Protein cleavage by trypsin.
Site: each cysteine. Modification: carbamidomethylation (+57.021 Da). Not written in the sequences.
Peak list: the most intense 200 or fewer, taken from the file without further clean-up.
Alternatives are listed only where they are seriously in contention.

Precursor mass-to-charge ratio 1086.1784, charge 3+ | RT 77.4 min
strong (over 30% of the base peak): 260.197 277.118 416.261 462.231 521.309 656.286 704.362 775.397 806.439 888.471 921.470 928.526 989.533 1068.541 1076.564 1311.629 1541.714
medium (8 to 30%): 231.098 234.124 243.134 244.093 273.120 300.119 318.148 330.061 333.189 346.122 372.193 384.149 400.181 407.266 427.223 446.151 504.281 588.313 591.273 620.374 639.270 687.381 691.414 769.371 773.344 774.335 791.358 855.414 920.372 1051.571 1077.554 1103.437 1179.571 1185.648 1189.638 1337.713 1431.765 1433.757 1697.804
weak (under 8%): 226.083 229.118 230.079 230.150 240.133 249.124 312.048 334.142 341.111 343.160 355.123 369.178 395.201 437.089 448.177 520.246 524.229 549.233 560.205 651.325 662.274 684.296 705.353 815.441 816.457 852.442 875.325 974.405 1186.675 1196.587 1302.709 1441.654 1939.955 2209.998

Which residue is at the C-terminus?
Lysine (K)

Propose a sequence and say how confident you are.
* EIFEGNTPLSENDIGVTEDQFDDAVNFLK - 0.99

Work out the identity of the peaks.
243.134: b2
260.197: y2
273.120: int. GNT
334.142: int. FEG
343.160: int. NDI
346.122: int. TED
372.193: b3-H2O
400.181: int. NDIG
407.266: y3
446.151: int. SEND
504.281: y4-NH3
521.309: y4
620.374: y5
656.286: int. PLSEND
691.414: y6
773.344: b7-H2O
774.335: b7-NH3
791.358: b7
806.439: y7
921.470: y8
1068.541: y9
1179.571: y10-NH3
1196.587: y10
1311.629: y11
1541.714: y13
1697.804: y15